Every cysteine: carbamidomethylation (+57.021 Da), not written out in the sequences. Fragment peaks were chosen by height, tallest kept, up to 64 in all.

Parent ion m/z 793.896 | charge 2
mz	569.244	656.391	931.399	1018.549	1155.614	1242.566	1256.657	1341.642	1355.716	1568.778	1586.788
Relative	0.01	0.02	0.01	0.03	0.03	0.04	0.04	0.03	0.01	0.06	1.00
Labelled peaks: 569.244 = b5, 656.391 = y6, 931.399 = b9, 1018.549 = y10, 1155.614 = y11, 1242.566 = b12, 1256.657 = y12, 1341.642 = b13, 1355.716 = y13, 1586.788 = parent
Sequence: CAVTHGGFTPVDVVK
Match probability: 0.99
Formula: C70H111N19O21S; Theoretical neutral mass: 1585.7923 Da; Bond coverage: 7 of 14; Protein match: Mitochondrial phosphate carrier protein (PDIGIT_LOCUS9679, A0A9W4XT27); Position in protein: 47-61; Protein's organism: Periconia digitata; Observed mass: 1585.777 Da; Order taken from the database: C1-A2, G6-T9, P10-D12, V14-K15

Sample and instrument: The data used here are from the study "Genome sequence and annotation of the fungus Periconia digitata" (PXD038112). The sample comes from Periconia digitata. Sample details: strain: Y3 (CNCM I-4278); material: mycelium. Digestion protease: trypsin. MS used: timsTOF Pro.